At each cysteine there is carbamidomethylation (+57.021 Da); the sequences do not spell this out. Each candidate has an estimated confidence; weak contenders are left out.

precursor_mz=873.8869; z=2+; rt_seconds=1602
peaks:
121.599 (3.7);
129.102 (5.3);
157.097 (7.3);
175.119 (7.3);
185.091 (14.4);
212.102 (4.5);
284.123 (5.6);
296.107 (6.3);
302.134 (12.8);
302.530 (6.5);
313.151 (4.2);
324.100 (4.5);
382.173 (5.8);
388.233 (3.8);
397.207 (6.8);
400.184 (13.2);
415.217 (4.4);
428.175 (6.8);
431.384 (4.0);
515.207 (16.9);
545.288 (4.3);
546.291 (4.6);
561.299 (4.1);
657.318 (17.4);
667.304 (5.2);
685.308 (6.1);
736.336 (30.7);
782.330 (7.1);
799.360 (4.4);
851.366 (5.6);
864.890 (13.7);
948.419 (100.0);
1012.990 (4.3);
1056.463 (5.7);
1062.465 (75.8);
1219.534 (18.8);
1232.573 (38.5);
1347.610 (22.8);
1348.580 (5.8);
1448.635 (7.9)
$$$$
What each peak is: 175.119: y1 +R; 388.233: y3 +NV; 736.336: y6 +SCT; 851.366: y7 +D; 948.419: y8 +P; 1062.465: y9 +N; 1232.573: y11 +GI; 1347.610: y12 +D; 1448.635: y13 +T; 185.091: b2 +SP; 400.184: b4 +NT; 515.207: b5 +D; 685.308: b7 +GI; 799.360: b8 +N; 382.173: b4-H2O; 667.304: b7-H2O; 782.330: b8-NH3; 157.097: a2; 657.318: a7; 864.890: precursor-H2O²⁺; 212.102: int PN; 313.151: int PNT; 428.175: int PNTD
Proposed sequence: SPNTDGINPDSCTNVR (99%)
Elemental formula: C68H111N23O29S
Monoisotopic mass: 1745.7639 Da
Precursor error: -2.6 ppm
Intensity explained: 80%
Backbone bonds with an ion: 10 of 15
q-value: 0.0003
Precursor neutral mass: 1745.759 Da
Likely co-fragmented peptide: ETALLYDDQHSAAANK/2 at m/z 873.92, with 302.134: b3; 415.217: b4; 561.299: y6; 1056.463: y10; 1219.534: y11

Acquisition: Digestion enzyme: trypsin. Data acquired on Q Exactive HF.